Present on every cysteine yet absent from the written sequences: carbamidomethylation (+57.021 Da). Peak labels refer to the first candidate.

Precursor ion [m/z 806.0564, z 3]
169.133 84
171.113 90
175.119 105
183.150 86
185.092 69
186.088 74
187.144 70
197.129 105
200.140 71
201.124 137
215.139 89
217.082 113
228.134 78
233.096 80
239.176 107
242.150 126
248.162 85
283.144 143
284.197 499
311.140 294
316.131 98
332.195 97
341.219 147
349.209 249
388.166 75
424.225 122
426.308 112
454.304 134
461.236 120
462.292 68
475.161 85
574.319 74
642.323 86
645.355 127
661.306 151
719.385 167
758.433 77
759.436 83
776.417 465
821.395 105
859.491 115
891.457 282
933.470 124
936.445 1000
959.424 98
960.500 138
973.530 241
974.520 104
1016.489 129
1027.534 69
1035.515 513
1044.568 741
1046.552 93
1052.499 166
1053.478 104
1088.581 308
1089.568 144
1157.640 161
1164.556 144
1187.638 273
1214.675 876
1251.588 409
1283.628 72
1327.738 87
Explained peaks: 248.162 y(2) +TK, 349.209 y(3) +T, 462.292 y(4) +I, 776.417 y(7) +GQE, 936.445 y(8) +C, 1035.515 y(9) +V, 1164.556 y(10) +E, 1251.588 y(11) +S, 233.096 b(2) +MT, 1052.499 b(9), 316.131 b(3)-H2O, 388.166 int(CIN), 475.161 int(CGQE)
What it could be: {"MTTLFCINALSEVCGQEITTK": "99%"}
PTMs: only the fixed ones
Calculated mass: 2415.1484 Da
Precursor error: -0.4 ppm
Share of listed intensity explained: 30%
From protein: Protein phosphatase 2, regulatory subunit A, beta a (ppp2r1ba, A5PMV7)
Residues: 499-519
Neutral mass: 2415.147 Da
Order not fixed by the main ion series: M1-T2, T3-A9, G15-E17, T20-K21

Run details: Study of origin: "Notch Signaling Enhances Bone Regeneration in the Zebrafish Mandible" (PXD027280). organism=Danio rerio. Conditions of this sample: material: regenerating mandible tissue. Proteolytic enzyme: trypsin. Which instrument? Q Exactive HF. Peaks come from MaxQuant's processed lists, in which most multiply charged fragments are given as 1+.